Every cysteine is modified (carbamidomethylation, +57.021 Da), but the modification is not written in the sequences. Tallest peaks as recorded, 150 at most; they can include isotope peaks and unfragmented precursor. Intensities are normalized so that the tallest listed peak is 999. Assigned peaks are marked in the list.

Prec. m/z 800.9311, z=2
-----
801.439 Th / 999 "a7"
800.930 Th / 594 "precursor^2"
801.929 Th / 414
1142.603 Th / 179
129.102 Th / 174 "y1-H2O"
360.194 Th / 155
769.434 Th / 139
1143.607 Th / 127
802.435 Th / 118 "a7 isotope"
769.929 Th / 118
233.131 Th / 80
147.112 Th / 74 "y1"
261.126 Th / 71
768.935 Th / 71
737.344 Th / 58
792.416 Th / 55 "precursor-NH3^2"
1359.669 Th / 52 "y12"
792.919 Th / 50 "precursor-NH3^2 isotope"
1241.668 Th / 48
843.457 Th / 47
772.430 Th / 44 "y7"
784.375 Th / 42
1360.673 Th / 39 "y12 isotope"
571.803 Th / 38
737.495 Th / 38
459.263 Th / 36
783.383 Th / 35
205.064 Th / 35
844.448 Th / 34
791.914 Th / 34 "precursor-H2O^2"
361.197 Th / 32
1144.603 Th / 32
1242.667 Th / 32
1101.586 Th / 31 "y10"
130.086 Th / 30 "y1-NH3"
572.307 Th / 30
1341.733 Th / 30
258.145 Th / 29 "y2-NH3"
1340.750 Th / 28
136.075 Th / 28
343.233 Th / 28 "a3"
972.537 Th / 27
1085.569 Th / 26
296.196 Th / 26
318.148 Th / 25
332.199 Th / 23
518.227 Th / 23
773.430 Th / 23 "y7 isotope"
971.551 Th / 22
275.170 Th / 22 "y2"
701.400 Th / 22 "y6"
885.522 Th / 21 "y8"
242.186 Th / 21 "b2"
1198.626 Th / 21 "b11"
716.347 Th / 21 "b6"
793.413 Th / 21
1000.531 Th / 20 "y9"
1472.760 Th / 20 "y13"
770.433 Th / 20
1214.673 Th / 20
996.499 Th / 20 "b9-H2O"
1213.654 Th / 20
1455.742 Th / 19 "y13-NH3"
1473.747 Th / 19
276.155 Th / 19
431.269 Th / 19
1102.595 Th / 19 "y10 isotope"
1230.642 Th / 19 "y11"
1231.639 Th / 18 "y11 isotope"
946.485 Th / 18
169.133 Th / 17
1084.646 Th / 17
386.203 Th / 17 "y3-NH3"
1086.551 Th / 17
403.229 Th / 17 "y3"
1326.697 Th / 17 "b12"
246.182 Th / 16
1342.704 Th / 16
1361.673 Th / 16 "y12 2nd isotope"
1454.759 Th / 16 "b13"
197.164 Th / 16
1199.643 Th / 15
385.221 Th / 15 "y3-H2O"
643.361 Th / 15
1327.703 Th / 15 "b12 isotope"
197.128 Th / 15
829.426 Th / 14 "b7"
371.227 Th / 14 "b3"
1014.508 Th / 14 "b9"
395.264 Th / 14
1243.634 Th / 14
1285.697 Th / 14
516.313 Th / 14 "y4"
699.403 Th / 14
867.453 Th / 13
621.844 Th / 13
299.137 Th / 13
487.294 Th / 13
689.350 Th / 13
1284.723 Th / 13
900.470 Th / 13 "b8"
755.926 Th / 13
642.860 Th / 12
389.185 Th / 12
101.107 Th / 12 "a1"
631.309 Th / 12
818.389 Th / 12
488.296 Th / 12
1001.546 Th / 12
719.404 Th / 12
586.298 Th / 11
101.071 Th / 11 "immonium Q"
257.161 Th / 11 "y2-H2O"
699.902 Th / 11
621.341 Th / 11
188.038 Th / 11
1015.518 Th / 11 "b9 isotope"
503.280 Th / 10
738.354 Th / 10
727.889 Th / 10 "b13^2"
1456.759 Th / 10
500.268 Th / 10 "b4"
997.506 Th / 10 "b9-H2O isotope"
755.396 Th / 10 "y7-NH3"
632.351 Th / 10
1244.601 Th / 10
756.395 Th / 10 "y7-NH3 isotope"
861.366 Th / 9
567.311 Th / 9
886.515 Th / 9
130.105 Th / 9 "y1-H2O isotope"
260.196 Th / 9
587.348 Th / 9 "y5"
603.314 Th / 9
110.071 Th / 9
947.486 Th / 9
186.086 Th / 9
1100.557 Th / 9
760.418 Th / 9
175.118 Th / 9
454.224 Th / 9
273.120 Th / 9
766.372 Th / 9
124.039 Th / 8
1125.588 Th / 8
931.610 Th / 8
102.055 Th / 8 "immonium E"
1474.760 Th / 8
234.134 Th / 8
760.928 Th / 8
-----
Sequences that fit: {"KIEETDIANALQQK": "99%"}
Modified residues: none
Mass error: +0.5 ppm
Explained intensity: 50%
Cleavages seen: 13 of 13
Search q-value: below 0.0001
Order not shown by the fragments: none
Probable second peptide in the scan: M[Oxidation]IVVPVKEGENIEK, charge 2, m/z 800.93; its peaks: b2 at 261.126, y2 at 276.155, b3 at 360.194, b4 at 459.263, y4 at 503.280, y6 at 689.350, y7 at 818.389, y8 at 946.485, y10 at 1142.603, y11 at 1241.668

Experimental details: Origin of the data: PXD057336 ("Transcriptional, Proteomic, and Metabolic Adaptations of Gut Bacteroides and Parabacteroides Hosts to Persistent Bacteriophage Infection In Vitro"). enzyme=trypsin. Tandem mass spectra were obtained on Orbitrap Exploris 480 by means of HCD fragmentation.